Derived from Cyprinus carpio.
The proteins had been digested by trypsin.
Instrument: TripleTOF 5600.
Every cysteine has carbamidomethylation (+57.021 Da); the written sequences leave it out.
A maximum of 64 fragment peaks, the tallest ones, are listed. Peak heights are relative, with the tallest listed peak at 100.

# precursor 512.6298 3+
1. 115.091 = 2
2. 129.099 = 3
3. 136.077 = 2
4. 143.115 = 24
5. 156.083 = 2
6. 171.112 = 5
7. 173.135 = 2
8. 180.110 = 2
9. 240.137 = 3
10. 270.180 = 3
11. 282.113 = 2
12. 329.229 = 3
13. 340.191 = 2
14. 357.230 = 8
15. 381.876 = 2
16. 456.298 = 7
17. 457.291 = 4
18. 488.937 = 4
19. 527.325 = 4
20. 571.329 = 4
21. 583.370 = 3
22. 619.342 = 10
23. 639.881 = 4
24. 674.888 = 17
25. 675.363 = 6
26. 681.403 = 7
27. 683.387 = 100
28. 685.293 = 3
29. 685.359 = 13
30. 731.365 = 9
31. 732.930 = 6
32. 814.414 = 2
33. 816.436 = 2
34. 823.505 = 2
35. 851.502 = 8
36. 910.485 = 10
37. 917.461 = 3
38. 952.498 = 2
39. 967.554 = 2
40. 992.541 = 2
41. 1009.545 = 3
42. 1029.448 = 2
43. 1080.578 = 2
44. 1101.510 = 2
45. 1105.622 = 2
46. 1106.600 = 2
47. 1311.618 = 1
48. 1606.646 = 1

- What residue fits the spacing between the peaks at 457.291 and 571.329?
  For a gap of 114.038, the match is asparagine (N), with residue mass 114.043.

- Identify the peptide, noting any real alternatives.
  1. AVSIRVPQNNGRPK | very high, 99%

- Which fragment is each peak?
  143.115: a2; 171.112: b2; 240.137: b3-H2O; 457.291: y4; 527.325: b5; 571.329: y5; 639.881: y11²⁺; 674.888: y12-NH3²⁺; 683.387: y12²⁺; 732.930: y13²⁺; 851.502: b8; 910.485: y8; 992.541: y9-NH3; 1009.545: y9